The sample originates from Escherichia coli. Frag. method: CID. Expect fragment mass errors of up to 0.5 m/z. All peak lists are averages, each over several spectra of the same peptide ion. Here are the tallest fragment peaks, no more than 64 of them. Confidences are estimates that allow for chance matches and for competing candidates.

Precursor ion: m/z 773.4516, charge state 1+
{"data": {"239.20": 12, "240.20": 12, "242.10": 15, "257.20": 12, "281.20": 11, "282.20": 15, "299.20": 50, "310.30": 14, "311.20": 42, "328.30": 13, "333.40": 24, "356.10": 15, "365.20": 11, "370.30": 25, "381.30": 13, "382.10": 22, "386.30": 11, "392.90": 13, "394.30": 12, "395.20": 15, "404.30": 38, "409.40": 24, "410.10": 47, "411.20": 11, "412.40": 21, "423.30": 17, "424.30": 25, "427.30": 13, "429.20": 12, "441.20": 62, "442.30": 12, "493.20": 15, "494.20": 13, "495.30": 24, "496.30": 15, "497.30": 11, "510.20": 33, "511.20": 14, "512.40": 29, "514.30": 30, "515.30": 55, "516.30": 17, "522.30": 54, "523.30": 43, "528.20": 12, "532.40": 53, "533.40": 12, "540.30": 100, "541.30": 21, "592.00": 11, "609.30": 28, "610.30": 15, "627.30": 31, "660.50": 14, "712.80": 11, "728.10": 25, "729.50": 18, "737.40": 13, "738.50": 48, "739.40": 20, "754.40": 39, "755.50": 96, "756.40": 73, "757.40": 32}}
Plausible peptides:
1) LQQAVSK 0.99
Molecular formula: C33H60N10O11
Explained intensity: 43%
Cleavages seen: 6 of 6
Protein's organism: Escherichia coli
Annotated peaks: b2 at 242.10, b3 at 370.30, y4-H2O at 386.30, y4 at 404.30, b4-H2O at 423.30, b4 at 441.20, b4 isotope at 442.30, a5 at 512.40, y5-H2O at 514.30, y5-NH3 at 515.30, y5-NH3 isotope at 516.30, b5-H2O at 522.30, y5 at 532.40, y5 isotope at 533.40, b5 at 540.30, b5 isotope at 541.30, b6-H2O at 609.30, b6 at 627.30, y6 at 660.50, precursor-H2O at 755.50